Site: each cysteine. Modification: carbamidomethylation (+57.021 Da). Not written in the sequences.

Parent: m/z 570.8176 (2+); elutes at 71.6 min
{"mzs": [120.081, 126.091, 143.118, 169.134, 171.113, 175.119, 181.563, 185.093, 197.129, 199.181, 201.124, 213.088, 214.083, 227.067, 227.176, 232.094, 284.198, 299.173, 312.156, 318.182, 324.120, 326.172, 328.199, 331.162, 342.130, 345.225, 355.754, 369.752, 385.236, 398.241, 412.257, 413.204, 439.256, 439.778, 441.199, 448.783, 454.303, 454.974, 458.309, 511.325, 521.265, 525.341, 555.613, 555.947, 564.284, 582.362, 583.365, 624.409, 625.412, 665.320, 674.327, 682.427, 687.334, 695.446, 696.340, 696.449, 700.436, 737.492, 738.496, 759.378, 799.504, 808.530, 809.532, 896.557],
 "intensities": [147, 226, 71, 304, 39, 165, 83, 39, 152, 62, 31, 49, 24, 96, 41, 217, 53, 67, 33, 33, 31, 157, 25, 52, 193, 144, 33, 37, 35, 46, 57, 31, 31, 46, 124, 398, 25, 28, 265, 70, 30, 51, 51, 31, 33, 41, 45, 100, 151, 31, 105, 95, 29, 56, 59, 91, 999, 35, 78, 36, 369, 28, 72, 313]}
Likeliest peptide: [Acetyl]-SDPVELLK[Acetyl]R
Assignment confidence: confident
Could also be: -
Mods: acetylation on the N-terminus and acetylation on K8; Chemical formula: C50H85N13O17; Precursor mass error: +1.8 ppm; Explained intensity: 68%; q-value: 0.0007; From protein: Alpha-soluble NSF attachment protein (SEC17, P32602); Location: 2-10; Measured neutral mass: 1139.621 Da; Residues the ladder does not order: S1-D2, E5-L6
Interpreted peaks: {"y(5)": 700.436, "y(7)++": 448.783, "y(6)": 799.504, "y(7)": 896.557, "PV-CO internal": 169.134, "y(3)": 458.309, "K(ac)-NH3 immonium": 126.091, "b(3)": 342.130, "y(1)": 175.119, "PVE internal": 326.172, "PV internal": 197.129, "y(2)": 345.225, "b(4)": 441.199, "b(2)-H2O": 227.067, "y(5)-H2O": 682.427, "K(ac) immonium": 143.118, "LL-CO internal": 199.181, "LK[Acetyl] internal": 284.198, "DP internal": 213.088, "y(7)-H2O++": 439.778, "LL internal": 227.176, "DP-CO internal": 185.093, "DPV internal": 312.156, "b(3)-H2O": 324.120, "PVEL internal": 439.256, "b(6)-H2O": 665.320, "a(4)": 413.204, "y(2)-NH3": 328.199}

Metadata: Taxonomy: Saccharomyces cerevisiae. Peptides were produced with trypsin as the protease. These are HCD spectra acquired on Orbitrap Eclipse.